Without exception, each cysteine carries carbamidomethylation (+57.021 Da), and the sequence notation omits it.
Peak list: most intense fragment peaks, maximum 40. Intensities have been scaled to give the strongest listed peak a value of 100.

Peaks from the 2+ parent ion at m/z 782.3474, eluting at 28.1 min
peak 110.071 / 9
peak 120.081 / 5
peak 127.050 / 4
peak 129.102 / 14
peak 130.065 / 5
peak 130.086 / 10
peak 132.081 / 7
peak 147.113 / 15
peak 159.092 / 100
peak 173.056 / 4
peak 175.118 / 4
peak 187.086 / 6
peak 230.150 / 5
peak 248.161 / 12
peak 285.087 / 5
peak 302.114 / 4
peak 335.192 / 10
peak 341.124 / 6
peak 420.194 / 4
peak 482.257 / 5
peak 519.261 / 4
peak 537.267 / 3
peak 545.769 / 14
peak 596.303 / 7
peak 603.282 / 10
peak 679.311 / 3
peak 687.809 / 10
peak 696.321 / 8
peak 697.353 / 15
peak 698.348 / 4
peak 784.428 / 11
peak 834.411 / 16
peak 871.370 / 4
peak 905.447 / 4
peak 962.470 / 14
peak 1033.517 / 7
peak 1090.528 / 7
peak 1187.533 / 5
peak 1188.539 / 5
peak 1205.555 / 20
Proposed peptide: GDWN(deam)GAGAHTNFSTK
Match confidence: 99%
Not ruled out: -
Calculated mass: 1562.6750 Da; Precursor error: +3.4 ppm; Intensity explained: 81%; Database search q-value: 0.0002; From protein: Glutamine synthetase (OGH68_09730, A0ABY6I683); Location: 223-237; Taxon: Streptomyces peucetius; Neutral mass: 1562.680 Da
What each peak is:
m/z 147.113: y1
m/z 248.161: y2
m/z 335.192: y3
m/z 482.257: y4
m/z 596.303: y5
m/z 697.353: y6
m/z 834.411: y7
m/z 905.447: y8
m/z 962.470: y9
m/z 1090.528: y11
m/z 545.769: y11 2+
m/z 1205.555: y12
m/z 603.282: y12 2+
m/z 696.321: y13 2+
m/z 173.056: b2
m/z 129.102: y1-H2O
m/z 130.086: y1-NH3
m/z 230.150: y2-H2O
m/z 1188.539: y12-NH3
m/z 687.809: y13-NH3 2+
m/z 341.124: b3-H2O
m/z 302.114: int. DW
m/z 110.071: imm(H)
m/z 120.081: imm(F)
m/z 159.092: imm(W)

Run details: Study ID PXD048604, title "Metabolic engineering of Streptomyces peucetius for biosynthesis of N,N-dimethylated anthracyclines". The sample comes from Streptomyces peucetius subsp. caesius. For digestion, trypsin was used. Instrument: Q Exactive HF; fragmentation: HCD.